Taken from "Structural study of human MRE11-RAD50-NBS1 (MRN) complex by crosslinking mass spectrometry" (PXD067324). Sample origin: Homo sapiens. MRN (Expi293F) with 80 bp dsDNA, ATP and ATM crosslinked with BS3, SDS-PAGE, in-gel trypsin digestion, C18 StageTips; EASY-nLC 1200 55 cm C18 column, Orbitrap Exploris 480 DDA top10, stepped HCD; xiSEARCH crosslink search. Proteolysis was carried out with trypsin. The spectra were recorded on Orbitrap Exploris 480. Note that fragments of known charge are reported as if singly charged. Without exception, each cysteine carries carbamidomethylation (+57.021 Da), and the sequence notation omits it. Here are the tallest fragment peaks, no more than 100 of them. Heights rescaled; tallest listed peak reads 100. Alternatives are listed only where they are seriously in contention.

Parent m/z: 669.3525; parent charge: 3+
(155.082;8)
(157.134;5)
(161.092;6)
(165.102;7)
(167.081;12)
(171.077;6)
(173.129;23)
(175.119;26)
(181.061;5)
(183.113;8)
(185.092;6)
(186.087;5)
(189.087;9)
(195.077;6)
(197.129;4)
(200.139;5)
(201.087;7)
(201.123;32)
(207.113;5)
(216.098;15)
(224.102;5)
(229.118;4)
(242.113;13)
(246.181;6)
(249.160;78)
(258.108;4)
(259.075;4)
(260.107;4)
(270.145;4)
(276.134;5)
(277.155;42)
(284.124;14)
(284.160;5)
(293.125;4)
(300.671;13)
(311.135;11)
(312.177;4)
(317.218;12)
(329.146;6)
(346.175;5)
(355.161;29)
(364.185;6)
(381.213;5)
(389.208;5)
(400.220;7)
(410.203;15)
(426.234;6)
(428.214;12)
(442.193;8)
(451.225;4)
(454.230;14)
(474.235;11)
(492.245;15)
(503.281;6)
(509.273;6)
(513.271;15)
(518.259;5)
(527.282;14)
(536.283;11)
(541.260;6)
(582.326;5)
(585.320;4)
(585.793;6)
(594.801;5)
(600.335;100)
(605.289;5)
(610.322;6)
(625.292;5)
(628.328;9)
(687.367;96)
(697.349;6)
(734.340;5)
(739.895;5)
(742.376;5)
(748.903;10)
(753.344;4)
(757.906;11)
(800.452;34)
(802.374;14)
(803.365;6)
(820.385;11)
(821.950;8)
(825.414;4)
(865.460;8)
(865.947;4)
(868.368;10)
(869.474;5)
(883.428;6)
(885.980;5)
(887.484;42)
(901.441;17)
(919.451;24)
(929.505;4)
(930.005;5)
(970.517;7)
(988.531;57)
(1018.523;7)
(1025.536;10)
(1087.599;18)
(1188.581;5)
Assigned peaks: 155.082: internal PG, 161.092: internal TS-CO, 167.081: internal SP-H2O, 171.077: internal TS-H2O, 173.129: internal IS-CO, 183.113: internal IS-H2O, 185.092: internal SP, 189.087: internal TS, 201.087: internal EA, 201.123: internal IS, 216.098: internal SQ, 224.102: internal PGS-H2O, 242.113: internal PGS, 246.181: y2+, 249.160: a2+, 258.108: internal GEA, 277.155: b2+, 284.124: internal PGE, 300.671: y6++, 317.218: y3+, 329.146: internal PGSS, 346.175: b3-H2O+, 355.161: internal PGEA, 364.185: b3+, 426.234: internal ISQP, 428.214: internal PGSSV, 454.230: internal PGEAV, 474.235: b4-H2O+, 492.245: b4+, 503.281: y5+, 527.282: internal PGSSVV, 582.326: y6-H2O+, 585.320: y12-NH3++, 600.335: y6+, 687.367: y7+, 748.903: y16-H2O++, 757.906: y16++, 800.452: y8+, 802.374: b8-H2O+, 803.365: b8-NH3+, 820.385: b8+, 865.460: y18++, 869.474: y9-H2O+, 887.484: y9+, 901.441: b9-H2O+, 919.451: b9+, 970.517: y10-H2O+, 988.531: y10+, 1018.523: b10+, 1087.599: y11+, 1188.581: b12-H2O+
Likeliest peptide: YISQPGSSVVTSLSPGEAVK (near certain)
Modifications: none; Elemental formula: C88H144N22O31; Calculated monoisotopic mass: 2005.0368 Da; Mass error: -0.6 ppm; Matched intensity: 74%; Protein match: Double-strand break repair protein MRE11 (MRE11, P49959); Cleavage: one end was not made by the enzyme; Residues whose order the peaks leave open: Y1-I2, P5-S8, G16-E17, V19-K20